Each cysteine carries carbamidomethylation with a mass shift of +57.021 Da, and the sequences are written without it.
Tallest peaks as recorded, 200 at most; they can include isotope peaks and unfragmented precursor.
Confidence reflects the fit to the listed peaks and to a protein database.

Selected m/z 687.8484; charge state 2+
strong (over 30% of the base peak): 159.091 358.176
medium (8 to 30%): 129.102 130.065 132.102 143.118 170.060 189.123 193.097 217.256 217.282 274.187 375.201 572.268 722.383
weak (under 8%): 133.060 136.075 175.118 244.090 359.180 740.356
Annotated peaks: {"132.102": "y1", "189.123": "y2", "375.201": "y3", "244.090": "b2", "572.268": "b5", "159.091": "Imm-W"}
Possible identities:
1. DQTNILESVWGL, good
Calculated mass: 1373.6827 Da; Matched intensity: 47%; Protein's organism: Streptococcus mutans; Residues the ladder does not order: D1-Q2, T3-I5, L6-V9

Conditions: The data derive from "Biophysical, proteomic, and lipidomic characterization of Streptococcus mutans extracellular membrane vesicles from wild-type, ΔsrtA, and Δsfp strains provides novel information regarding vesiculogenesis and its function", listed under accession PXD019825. The sample material stems from Streptococcus mutans serotype C. Sample conditions: material: cytoplasmic membrane; medium: Terleckyj defined medium; genotype: sfp deletion. The sample was digested using trypsin. Data acquired on Q Exactive HF.